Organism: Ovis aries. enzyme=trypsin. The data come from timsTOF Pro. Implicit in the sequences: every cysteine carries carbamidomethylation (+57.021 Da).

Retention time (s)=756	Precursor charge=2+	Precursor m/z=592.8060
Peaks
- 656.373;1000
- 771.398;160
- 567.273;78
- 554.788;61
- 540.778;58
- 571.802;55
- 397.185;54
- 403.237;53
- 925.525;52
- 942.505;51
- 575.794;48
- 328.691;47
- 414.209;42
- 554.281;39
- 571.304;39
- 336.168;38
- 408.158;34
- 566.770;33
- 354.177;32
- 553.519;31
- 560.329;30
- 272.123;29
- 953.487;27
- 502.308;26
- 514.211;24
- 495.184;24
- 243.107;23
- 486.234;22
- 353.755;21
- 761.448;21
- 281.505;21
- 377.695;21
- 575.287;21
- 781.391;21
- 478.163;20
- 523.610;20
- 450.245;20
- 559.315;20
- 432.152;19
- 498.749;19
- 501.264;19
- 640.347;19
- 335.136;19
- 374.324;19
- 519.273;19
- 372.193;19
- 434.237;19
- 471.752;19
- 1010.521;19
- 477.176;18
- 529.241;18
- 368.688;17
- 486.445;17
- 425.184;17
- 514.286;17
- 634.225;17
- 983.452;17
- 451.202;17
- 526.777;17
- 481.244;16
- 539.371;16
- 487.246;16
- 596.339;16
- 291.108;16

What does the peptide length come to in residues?
A total of 10 residues.

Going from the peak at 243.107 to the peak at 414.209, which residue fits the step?
Peak-to-peak difference 171.102; matches lysine (K) with carbamylation, residue mass 171.101.

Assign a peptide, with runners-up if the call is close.
NQK(carb)DPGVLDR [fairly high]

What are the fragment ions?
656.373 is y6, 771.398 is y7, 397.185 is b3-NH3, 403.237 is y3, 942.505 is y8, 328.691 is y6^2+, 414.209 is b3, 502.308 is y4, 243.107 is b2, 377.695 is y7-NH3^2+, 559.315 is y5, 471.752 is y8^2+, 529.241 is b4, 526.777 is y9-H2O^2+

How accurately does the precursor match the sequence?
Theoretical m/z = 592.8046, thus error = +2.4 ppm.

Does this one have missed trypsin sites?
No, none.

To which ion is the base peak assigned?
The signal at m/z 656.373 corresponds to y6, namely the last 6 residues (PGVLDR), charge 1+.